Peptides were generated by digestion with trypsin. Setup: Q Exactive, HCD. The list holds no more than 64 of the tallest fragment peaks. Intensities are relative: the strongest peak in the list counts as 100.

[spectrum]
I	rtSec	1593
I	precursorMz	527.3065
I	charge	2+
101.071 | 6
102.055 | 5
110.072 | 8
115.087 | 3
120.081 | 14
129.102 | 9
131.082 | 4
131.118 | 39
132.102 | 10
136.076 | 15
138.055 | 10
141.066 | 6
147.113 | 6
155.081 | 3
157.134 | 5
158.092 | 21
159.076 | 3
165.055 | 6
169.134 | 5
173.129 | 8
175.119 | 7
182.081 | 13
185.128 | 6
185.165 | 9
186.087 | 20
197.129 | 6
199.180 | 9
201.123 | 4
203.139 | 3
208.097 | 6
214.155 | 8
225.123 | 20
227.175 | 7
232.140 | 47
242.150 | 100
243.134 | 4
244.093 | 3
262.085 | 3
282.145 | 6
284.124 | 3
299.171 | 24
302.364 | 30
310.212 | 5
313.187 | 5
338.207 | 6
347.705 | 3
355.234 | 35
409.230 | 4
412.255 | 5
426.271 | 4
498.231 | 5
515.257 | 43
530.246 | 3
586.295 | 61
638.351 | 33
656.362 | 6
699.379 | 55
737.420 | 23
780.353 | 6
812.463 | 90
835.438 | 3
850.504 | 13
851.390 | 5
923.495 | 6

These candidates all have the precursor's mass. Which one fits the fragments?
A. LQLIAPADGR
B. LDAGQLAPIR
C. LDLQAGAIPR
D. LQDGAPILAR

A - LQLIAPADGR. Matched b and y ions by option: 8 for A, 1 for B, 1 for C and 3 for D.

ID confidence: confident, 99%
Peak assignments:
mz,ion
101.07,imm(Q)
157.13,int(IA-CO)
158.09,y1-NH3
175.12,y1
185.13,int(IA)
199.18,int(LI-CO)
214.16,a2
225.12,b2-NH3
227.18,int(LI)
232.14,y2
242.15,b2
244.09,int(ADG)
284.12,int(PAD)
338.21,b3-NH3
355.23,b3
426.27,int(QLIA)
498.23,y5-NH3
515.26,y5
586.30,y6
699.38,y7
812.46,y8
923.50,y9-NH3